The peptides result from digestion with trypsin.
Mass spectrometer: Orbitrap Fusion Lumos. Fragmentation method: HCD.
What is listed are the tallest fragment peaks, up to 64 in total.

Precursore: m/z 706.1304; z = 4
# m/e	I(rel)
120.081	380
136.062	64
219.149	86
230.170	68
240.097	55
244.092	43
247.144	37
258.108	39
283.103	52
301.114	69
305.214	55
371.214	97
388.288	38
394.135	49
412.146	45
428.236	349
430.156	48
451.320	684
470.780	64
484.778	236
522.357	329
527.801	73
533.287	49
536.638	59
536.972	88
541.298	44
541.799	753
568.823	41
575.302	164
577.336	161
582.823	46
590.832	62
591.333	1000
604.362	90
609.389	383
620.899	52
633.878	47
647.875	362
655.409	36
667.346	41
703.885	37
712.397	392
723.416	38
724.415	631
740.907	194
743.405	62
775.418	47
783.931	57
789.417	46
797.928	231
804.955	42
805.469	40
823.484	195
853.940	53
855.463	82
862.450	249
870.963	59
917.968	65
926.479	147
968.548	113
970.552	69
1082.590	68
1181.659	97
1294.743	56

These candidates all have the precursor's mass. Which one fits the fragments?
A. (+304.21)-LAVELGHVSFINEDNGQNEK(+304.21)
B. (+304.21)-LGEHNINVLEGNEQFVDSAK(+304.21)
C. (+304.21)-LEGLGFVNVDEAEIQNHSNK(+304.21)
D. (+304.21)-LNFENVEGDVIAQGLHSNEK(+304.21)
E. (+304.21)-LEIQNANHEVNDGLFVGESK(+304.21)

B, namely (+304.21)-LGEHNINVLEGNEQFVDSAK(+304.21). Matches (b and y ions) = 1 for A, 23 for B, 2 for C, 1 for D and 5 for E.

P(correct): 99%
Annotated peaks: Imm-F 120.081 | FV-CO internal 219.149 | EQ-H2O internal 240.097 | NE internal 244.092 | FV internal 247.144 | EQ internal 258.108 | EGN-H2O internal 283.103 | EGN internal 301.114 | tag ion 305.214 | b4^2+ 371.214 | b5^2+ 428.236 | EGNE internal 430.156 | y1 451.320 | b6^2+ 484.778 | y2 522.357 | b7-NH3^2+ 533.287 | y7-NH3^2+ 541.298 | b7^2+ 541.799 | b8-NH3^2+ 582.823 | b8^2+ 591.333 | b3 604.362 | y3 609.389 | b9^2+ 647.875 | b10-NH3^2+ 703.885 | b10^2+ 712.397 | b4-H2O 723.416 | y4 724.415 | b11^2+ 740.907 | b12-NH3^2+ 789.417 | b12^2+ 797.928 | y5-H2O 805.469 | y5 823.484 | b13-NH3^2+ 853.940 | b5 855.463 | b13^2+ 862.450 | b14-NH3^2+ 917.968 | b14^2+ 926.479 | b6 968.548 | y6 970.552 | b7 1082.590 | b8 1181.659 | b9 1294.743